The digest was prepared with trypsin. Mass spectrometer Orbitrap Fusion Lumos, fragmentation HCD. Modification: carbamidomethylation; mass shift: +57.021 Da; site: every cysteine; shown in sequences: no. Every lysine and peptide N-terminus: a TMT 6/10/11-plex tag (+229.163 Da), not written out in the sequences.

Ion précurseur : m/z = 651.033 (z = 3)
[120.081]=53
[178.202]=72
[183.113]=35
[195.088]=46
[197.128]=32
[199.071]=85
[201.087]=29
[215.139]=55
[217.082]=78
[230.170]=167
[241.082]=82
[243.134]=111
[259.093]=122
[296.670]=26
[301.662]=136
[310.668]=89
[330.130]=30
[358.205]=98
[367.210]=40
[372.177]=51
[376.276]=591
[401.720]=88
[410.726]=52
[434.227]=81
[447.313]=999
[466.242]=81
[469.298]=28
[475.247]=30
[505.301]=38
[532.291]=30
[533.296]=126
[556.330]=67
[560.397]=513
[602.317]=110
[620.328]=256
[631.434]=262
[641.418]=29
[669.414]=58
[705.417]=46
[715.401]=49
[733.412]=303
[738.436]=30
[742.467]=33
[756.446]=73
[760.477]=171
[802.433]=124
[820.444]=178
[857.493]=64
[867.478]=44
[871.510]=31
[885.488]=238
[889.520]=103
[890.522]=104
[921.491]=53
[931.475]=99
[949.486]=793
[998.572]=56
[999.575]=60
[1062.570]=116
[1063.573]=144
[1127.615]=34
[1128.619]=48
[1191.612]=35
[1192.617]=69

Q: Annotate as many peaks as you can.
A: internal SE-H2O (199.071) | internal EA (201.087) | internal EI-CO (215.139) | internal SE (217.082) | tag ion (230.170) | internal EE-H2O (241.082) | internal EI (243.134) | internal EE (259.093) | internal EEA (330.130) | internal EIE (372.177) | y1 (376.276) | b2 (434.227) | y2 (447.313) | b3-CH4SO (469.298) | a3 (505.301) | b3 (533.296) | b4-CH4SO (556.330) | y3 (560.397) | b4-H2O (602.317) | b4 (620.328) | y4 (631.434) | b5-CH4SO (669.414) | a5 (705.417) | b5-H2O (715.401) | b5 (733.412) | y5-H2O (742.467) | b6-CH4SO (756.446) | y5 (760.477) | b6-H2O (802.433) | b6 (820.444) | y6-H2O (871.510) | b7-CH4SO (885.488) | y6 (889.520) | y6 isotope (890.522) | a7 (921.491) | b7-H2O (931.475) | b7 (949.486) | b8-CH4SO (998.572) | b8-CH4SO isotope (999.575) | b8 (1062.570) | b8 isotope (1063.573) | b9-CH4SO (1127.615) | b9 (1191.612)

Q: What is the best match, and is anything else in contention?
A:
- GM[+15.9949]VSLSEIEEALAK (99%)

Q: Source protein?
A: Microtubule-associated protein 4 (Map4, P27546), residues 378 to 391.